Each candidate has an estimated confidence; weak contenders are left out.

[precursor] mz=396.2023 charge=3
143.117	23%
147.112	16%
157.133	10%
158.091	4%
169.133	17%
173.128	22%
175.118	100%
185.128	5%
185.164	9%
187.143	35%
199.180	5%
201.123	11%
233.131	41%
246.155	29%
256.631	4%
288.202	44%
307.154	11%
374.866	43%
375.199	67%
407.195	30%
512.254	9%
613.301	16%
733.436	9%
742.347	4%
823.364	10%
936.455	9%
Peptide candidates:
- M(ox)ILAETHEAR: very high
Formula: C49H83N15O17S; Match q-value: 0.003; Measured neutral mass: 1185.585 Da; Order taken from the database: M1-L3
Annotation:
175.12,y_1
375.20,y_3
374.87,parent-CH4SO^3
233.13,a_2
407.20,y_7^2
246.16,y_2
613.30,y_5
307.15,y_5^2
157.13,internal LA-CO
512.25,y_4
185.13,internal LA
742.35,y_6
256.63,y_4^2
158.09,y_1-NH3

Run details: Sample conditions: organism: Homo sapiens; material: dental calculus (ancient). Proteins were subjected to digestion with trypsin. Data acquired on Q Exactive HF.